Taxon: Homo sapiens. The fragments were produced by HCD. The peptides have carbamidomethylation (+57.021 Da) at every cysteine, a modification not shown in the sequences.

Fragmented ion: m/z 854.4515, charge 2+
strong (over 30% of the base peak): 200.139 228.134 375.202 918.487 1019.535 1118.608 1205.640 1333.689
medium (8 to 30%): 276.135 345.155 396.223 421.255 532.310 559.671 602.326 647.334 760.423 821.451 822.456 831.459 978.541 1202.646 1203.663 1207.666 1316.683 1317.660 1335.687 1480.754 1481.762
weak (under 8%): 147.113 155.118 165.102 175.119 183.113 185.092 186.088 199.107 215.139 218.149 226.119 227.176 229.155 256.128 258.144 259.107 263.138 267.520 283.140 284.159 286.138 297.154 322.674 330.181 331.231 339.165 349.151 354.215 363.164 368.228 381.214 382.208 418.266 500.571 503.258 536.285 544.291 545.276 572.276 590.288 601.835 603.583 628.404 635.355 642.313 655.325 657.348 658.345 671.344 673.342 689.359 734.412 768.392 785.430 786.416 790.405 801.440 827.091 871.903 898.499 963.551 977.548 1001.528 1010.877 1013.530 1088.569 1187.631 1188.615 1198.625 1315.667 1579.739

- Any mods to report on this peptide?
  None to report.

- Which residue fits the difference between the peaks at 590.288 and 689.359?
  Spacing 99.071 -> valine (V), residue mass 99.068.

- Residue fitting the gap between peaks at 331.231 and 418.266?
  With a residue mass of 87.032, serine (S) matches the gap of 87.035.

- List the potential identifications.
  NLFQSVTSALDNSLAK
Probability: 0.99

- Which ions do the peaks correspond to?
  - y1, 147.113
- a2, 200.139
- y2, 218.149
- b2, 228.134
- FQ internal, 276.135
- y3, 331.231
- FQS-H2O internal, 345.155
- FQS internal, 363.164
- b3, 375.202
- y4, 418.266
- b4, 503.258
- y5, 532.310
- b5-H2O, 572.276
- b5, 590.288
- y6, 647.334
- y13-H2O^2, 658.345
- b6-H2O, 671.344
- b6, 689.359
- y7, 760.423
- b7, 790.405
- y8, 831.459
- y9, 918.487
- y10-H2O, 1001.528
- y10, 1019.535
- y11, 1118.608
- y12-H2O, 1187.631
- y12-NH3, 1188.615
- y12, 1205.640
- y13-H2O, 1315.667
- y13-NH3, 1316.683
- y13, 1333.689
- y14, 1480.754
- y14 13C, 1481.762

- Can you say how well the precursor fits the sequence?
  That is an error of +2.7 ppm, since the calculated m/z is 854.4492.

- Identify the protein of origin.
  2-oxoisovalerate dehydrogenase subunit beta, mitochondrial (BCKDHB, P21953), residues 72 to 87.